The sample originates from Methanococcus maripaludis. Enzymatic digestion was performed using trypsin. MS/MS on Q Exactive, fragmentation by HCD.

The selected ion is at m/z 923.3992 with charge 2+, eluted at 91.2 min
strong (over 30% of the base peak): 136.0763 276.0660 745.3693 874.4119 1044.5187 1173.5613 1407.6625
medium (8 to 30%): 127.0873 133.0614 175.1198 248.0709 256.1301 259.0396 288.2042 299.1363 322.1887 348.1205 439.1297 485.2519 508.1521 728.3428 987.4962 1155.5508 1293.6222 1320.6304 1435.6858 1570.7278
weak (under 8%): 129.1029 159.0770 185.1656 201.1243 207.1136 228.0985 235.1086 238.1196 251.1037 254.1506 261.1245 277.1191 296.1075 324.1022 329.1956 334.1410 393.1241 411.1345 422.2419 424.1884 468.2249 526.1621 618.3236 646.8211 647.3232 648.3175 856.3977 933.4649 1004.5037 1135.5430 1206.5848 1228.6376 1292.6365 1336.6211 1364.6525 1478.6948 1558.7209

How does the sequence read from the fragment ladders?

The precursor m/z of 923.3992 at charge 2+ translates to a neutral mass of 1844.784 Da.

y ions: C-terminus first, starting mass water plus a proton (19.018):
y1 175.1198: +156.1020 = R
y2 322.1887: +147.0689 = F
y3 485.2519: +163.0632 = Y
y4 648.3175: +163.0656 = Y
y5 745.3693: +97.0518 = P
y6 874.4119: +129.0426 = E
y7 987.4962: +113.0843 = L/I
y8 1044.5187: +57.0225 = G
y9 1173.5613: +129.0426 = E
y10 1320.6304: +147.0691 = F
y11 1407.6625: +87.0321 = S
y12 1570.7278: +163.0653 = Y
Delta (MH+ - last y): 275.06 = possibly C(+57.02) + D

Start at 1.007 (a proton) and follow the b series from the N-terminus:
b2 276.0660: +275.0587 = possibly C(+57.02) + D
b3 439.1297: +163.0637 = Y
b4 526.1621: +87.0324 = S

Result: <gap 275.0587>YSFEGLEPYYFR, incomplete where a mass is shown. Any L could be I.

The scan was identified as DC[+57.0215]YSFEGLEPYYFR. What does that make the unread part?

The gap of 275.0587 is DC[+57.0215], calculated 275.058.
Total: 1844.772 Da calculated, 1844.784 Da from the precursor.

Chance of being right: 99%
Peak assignments:
  136.08 immonium Y
  175.12 y1+
  207.11 internal SF-CO
  235.11 internal SF
  248.07 a2+
  251.10 internal YS
  261.12 internal PY
  276.07 b2+
  277.12 internal FE
  296.11 internal C[+57.0215]Y-CO
  322.19 y2+
  324.10 internal C[+57.0215]Y
  334.14 internal FEG
  411.13 a3+
  424.19 internal PYY
  439.13 b3+
  468.22 y3-NH3+
  485.25 y3+
  508.15 b4-H2O+
  526.16 b4+
  648.32 y4+
  728.34 y5-NH3+
  745.37 y5+
  856.40 y6-H2O+
  874.41 y6+
  987.50 y7+
  1044.52 y8+
  1155.55 y9-H2O+
  1173.56 y9+
  1320.63 y10+
  1407.66 y11+
  1570.73 y12+